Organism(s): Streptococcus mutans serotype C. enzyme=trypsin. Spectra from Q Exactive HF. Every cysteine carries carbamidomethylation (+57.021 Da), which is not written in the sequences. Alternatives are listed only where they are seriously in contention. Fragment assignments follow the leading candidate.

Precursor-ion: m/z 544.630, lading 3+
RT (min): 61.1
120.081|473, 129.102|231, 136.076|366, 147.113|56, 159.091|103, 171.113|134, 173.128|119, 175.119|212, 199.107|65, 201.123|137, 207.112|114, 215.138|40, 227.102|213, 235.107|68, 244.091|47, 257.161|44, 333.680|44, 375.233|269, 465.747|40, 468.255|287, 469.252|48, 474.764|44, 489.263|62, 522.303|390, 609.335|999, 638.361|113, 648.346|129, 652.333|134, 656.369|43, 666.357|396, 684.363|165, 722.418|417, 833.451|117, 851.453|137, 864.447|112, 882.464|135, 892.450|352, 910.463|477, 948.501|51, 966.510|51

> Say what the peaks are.
y(5): 609.335
b(8): 910.463
immonium F: 120.081
y(6): 722.418
b(6)-18: 666.357
y(4): 522.303
b(8)-18: 892.450
b(4)-18: 468.255
y(3): 375.233
int PE: 227.102
y(1): 175.119
b(6): 684.363
int SL: 201.123
y(7): 851.453
a(8): 882.464
int PT-28: 171.113
int SL-28: 173.128
y(7)-18: 833.451
int SF-28: 207.112
int SF: 235.107
int PT: 199.107
y(8): 948.501
y(2)-17: 257.161
y(8)^2+: 474.764
b(6)-18^2+: 333.680
a(6): 656.369
y(8)-18^2+: 465.747

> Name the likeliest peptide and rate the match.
{"ESLRPTPELSFTVR": 0.99}

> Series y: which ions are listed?
y1, y3, y4, y5, y6, y7 and y8.

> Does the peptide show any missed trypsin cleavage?
No missed sites.

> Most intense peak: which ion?
Identity of m/z 609.335: y(5) - the last 5 residues (SFTVR), charge 1+.

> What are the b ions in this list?
b6 and b8.